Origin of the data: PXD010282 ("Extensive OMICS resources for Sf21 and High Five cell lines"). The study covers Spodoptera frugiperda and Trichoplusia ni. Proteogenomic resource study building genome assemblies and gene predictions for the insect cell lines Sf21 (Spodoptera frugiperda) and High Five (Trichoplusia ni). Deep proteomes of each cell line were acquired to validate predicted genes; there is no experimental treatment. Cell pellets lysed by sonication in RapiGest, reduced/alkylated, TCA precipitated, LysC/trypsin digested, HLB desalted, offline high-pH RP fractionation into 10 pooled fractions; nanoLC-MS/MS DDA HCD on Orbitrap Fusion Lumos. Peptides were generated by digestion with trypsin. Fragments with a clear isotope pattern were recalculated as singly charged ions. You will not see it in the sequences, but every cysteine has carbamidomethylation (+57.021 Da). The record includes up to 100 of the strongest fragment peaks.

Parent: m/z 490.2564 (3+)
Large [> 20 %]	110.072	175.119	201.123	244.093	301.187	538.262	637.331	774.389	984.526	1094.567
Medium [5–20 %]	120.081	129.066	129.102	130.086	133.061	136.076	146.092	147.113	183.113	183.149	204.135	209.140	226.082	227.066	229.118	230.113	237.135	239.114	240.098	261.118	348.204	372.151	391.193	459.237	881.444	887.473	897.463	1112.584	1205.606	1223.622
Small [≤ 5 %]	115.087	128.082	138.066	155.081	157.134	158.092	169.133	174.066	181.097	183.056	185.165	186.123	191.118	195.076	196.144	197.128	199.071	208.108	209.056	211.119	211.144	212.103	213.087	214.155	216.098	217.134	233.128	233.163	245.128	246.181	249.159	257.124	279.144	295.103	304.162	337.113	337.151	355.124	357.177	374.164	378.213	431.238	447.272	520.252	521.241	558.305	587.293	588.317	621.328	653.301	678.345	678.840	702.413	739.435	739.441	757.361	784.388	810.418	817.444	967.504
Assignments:
  175.119 y_1
  304.162 y_2
  391.193 y_3
  538.262 y_4
  637.331 y_5
  774.389 y_6
  887.473 y_7
  984.526 y_8
  1112.584 y_9
  678.345 y_11^2+
  229.118 b_2
  357.177 b_3
  158.092 y_1-NH3
  374.164 y_3-NH3
  520.252 y_4-H2O
  261.118 y_4-NH3^2+
  757.361 y_6-NH3
  967.504 y_8-NH3
  1094.567 y_9-H2O
  1223.622 y_10-NH3
  201.123 a_2
  183.149 PI-CO internal
  209.140 HV-CO internal
  211.144 PI internal
  216.098 DQ-CO internal
  237.135 HV internal
  244.093 DQ internal
  257.124 QQ internal
  348.204 PIH internal
  372.151 DQQ internal
  447.272 PIHV internal
  110.072 immonium H
  120.081 immonium F
  678.840 y_11^2+ 13C
Peptide call: IDQQPIHVFSER
Assignment confidence: 0.99
Mods: none
Formula: C65H101N19O20
Intensity explained: 64%
Precursor neutral mass: 1467.747 Da
Residues whose order the peaks leave open: none